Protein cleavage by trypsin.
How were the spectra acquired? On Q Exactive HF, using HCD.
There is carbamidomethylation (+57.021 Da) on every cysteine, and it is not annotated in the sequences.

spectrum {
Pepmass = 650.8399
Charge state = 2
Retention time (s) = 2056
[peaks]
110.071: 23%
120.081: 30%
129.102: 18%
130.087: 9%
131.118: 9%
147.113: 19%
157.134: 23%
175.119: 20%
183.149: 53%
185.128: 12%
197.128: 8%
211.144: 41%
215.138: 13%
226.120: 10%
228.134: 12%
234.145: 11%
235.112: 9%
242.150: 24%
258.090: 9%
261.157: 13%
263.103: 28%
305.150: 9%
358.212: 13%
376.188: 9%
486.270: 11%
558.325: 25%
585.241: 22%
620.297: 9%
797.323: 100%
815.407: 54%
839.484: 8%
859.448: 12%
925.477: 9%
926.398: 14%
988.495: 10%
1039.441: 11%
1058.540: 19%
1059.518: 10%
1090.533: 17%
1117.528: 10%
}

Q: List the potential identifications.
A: PLFQPCPSLNK [99%]

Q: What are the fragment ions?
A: y(7)+ (815.41), a(2)+ (183.15), b(2)+ (211.14), F immonium (120.08), y(5)+ (558.33), y(1)+ (147.11), y(1)-H2O+ (129.10), y(9)+ (1090.53), y(2)+ (261.16), b(3)+ (358.21), b(4)+ (486.27), y(1)-NH3+ (130.09)

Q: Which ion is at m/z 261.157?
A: The ion at m/z 261.157 is y(2)+, corresponding to the last 2 residues (NK), charge 1+.

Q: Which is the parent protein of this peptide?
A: Hydroxyacyl-coenzyme A dehydrogenase, mitochondrial (HADH, F1N338), residues 285 to 295; the same sequence is also encoded elsewhere (other genes: 1).

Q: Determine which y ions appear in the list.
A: y1, y2, y5, y7 and y9.